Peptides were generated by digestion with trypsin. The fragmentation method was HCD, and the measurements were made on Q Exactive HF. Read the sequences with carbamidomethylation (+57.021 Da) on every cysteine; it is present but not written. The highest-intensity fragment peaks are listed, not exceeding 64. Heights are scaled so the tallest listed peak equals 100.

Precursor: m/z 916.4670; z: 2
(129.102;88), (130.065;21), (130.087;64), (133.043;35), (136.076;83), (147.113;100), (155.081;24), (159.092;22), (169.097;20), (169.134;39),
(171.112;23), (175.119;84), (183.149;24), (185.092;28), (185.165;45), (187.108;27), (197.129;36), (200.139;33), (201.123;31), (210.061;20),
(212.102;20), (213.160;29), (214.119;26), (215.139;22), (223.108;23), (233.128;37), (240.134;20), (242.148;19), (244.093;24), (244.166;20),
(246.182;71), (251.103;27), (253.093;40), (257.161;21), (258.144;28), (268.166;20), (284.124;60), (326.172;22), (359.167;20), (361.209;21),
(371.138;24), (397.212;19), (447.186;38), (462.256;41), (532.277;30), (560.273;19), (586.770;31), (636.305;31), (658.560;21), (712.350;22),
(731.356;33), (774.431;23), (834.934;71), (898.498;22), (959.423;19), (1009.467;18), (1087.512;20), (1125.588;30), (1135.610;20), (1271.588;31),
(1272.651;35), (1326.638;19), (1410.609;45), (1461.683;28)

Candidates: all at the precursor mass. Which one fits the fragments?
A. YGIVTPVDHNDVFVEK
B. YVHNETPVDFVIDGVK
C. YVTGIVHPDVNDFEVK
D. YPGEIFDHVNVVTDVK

D (YPGEIFDHVNVVTDVK). b and y ions matched: 2 for A, 3 for B, 3 for C and 14 for D.

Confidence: 99%
Peak assignments:
  147.113 y1
  129.102 y1-H2O
  136.076 imm. Y
  246.182 y2
  834.934 y15²⁺
  130.087 y1-NH3
  284.124 internal PGE
  462.256 y4
  447.186 b4
  233.128 a2
  1272.651 y11
  636.305 b11²⁺
  586.770 b10²⁺
  1271.588 b11
  532.277 a5
  1125.588 y10
  774.431 y7
  361.209 y3
  959.423 b8
  560.273 b5